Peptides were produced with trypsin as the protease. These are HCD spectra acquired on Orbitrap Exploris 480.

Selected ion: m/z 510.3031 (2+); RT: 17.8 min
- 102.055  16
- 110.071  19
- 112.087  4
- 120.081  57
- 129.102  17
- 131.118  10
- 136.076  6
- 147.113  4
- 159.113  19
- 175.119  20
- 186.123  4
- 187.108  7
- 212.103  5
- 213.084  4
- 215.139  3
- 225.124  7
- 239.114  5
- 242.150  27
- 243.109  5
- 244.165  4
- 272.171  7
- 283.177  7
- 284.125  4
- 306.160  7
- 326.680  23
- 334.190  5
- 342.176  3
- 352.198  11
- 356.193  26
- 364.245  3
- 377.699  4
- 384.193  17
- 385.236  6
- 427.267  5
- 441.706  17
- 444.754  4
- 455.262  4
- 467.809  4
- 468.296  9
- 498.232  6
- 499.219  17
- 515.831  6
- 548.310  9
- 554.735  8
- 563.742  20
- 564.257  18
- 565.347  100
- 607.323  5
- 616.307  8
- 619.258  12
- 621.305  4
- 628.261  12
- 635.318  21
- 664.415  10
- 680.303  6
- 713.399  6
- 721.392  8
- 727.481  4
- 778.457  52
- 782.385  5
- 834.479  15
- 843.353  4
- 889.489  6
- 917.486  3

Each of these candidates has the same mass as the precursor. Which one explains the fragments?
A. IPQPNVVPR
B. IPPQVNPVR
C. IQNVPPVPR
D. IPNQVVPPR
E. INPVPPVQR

The answer is IQNVPPVPR, option C.

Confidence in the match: 99%
Peak annotations: 565.347 y5, 778.457 y7, 242.150 b2, 356.193 b3, 175.119 y1, 664.415 y6, 468.296 y4, 225.124 b2-NH3, 272.171 y2, 283.177 y5^2+, 889.489 y8-NH3, 427.267 a4, 455.262 b4, 112.087 imm(R-NH3), 342.176 QNV internal